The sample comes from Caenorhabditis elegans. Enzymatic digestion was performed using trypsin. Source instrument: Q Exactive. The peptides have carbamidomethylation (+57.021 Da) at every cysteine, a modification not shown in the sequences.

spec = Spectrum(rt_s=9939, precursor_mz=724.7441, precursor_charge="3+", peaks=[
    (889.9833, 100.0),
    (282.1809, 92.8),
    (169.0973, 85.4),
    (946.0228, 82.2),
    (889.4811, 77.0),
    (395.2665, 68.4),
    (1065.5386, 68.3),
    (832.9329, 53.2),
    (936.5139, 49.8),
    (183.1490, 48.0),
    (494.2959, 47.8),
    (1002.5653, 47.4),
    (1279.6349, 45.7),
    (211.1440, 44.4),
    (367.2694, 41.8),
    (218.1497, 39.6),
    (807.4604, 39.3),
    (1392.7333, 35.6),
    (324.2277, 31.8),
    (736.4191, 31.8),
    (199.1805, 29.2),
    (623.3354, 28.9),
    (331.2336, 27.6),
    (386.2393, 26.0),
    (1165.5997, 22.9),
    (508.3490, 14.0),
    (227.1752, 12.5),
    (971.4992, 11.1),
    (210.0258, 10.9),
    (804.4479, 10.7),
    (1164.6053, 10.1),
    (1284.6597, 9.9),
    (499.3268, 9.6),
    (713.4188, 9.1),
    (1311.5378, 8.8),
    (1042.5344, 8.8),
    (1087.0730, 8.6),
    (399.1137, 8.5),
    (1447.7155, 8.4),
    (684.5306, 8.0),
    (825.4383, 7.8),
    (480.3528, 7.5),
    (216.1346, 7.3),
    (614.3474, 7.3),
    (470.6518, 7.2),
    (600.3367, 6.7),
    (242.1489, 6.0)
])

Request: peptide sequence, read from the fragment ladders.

With m/z 724.7441 and charge 3+, the precursor has a neutral mass of 2171.210 Da.

Reading from the C-terminal end, the y series starts at water plus a proton (19.018):
y2 218.1497: +199.1319 = a gap, perhaps A + K
y3 331.2336: +113.0839 = L/I
y4 494.2959: +163.0623 = Y
y5 623.3354: +129.0395 = E
y6 736.4191: +113.0837 = L/I
y7 807.4604: +71.0413 = A
y8 936.5139: +129.0535 = E
y9 1065.5386: +129.0247 = E
y10 1164.6053: +99.0667 = V
y11 1279.6349: +115.0296 = D
y12 1392.7333: +113.0984 = L/I
From the end of the y ladder to the whole peptide (MH+): 779.48 = a gap, left open

b ladder from the N-terminus, baseline proton = 1.007:
b2 169.0973: +168.0900 = a gap, perhaps A + P
b3 282.1809: +113.0836 = L/I
b4 395.2665: +113.0856 = L/I
b5 508.3490: +113.0825 = L/I

b 508.3490 plus y 1392.7333 differs from the neutral mass plus two protons by 272.14 = a gap, left open

Partial sequence: <168.0900>LLL<272.14>LDVEEALEYL<199.1319>. Each L may be isoleucine.

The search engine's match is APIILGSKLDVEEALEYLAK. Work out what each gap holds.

The gap of 168.0900 is AP, calculated 168.090.
The gap of 272.14 is GSK, calculated 272.148.
The gap of 199.1319 is AK, calculated 199.132.
Peptide mass: 2171.209 Da (calculated).

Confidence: 99%
Annotated peaks:
- 169.0973: b2
- 183.1490: internal-PI-CO
- 199.1805: internal-II-CO
- 211.1440: internal-PI
- 216.1346: internal-SK
- 218.1497: y2
- 227.1752: internal-II
- 282.1809: b3
- 324.2277: internal-PII
- 331.2336: y3
- 367.2694: a4
- 386.2393: internal-LGSK
- 395.2665: b4
- 480.3528: a5
- 494.2959: y4
- 508.3490: b5
- 623.3354: y5
- 736.4191: y6
- 807.4604: y7
- 832.9329: y15^2
- 889.4811: y16^2
- 889.9833: y16^2 isotope
- 936.5139: y8
- 946.0228: y17^2
- 1002.5653: y18^2
- 1065.5386: y9
- 1164.6053: y10
- 1279.6349: y11
- 1392.7333: y12